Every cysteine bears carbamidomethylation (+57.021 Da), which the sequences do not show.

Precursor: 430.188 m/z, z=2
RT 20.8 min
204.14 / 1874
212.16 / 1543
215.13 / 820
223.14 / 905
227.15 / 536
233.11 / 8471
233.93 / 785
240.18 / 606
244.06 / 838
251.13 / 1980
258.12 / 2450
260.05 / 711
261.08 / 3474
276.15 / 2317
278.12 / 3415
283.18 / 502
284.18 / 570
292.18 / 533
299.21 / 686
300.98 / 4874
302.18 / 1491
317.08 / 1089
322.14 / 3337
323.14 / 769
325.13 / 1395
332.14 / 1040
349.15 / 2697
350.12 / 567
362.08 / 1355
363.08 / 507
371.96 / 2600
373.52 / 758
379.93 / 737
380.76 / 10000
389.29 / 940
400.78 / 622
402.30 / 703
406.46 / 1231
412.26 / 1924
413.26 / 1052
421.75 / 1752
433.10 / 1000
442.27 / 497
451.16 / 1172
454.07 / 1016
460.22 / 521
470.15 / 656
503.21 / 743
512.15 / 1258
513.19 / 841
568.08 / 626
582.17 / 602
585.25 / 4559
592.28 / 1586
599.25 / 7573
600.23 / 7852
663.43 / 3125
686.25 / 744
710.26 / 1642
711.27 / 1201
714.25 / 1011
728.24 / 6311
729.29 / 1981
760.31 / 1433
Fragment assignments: 278.12 y2 +MK, 349.15 y3 +A, 512.15 y4 +Y, 599.25 y5 +S, 728.24 y6 +E, 261.08 b2 +ME, 582.17 b5 +SYA, 260.05 y2-18, 332.14 y3-17, 710.26 y6-18, 233.11 a2, 350.12 y3 M+1, 729.29 y6 M+1
Call: MESYAMK
Confidence: almost certain
Mods: none | Elemental formula: C36H58N8O12S2 | Theoretical neutral mass: 858.3616 Da | Share of listed intensity explained: 32% | Bond coverage: 5 of 6 | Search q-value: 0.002 | Species: Bacillus subtilis | Order taken from the database: M6-K7

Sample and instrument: Origin (species): Bacillus subtilis subsp. subtilis NCIB 3610 = ATCC 6051 = DSM 10. Experimental condition: strain: NCIB 3610; material: pellicle biofilm cells; time: 32 h. Digestion was done with trypsin. Ion dissociation was performed by HCD. Fragments were measured at unit resolution, so match them within 0.5 m/z.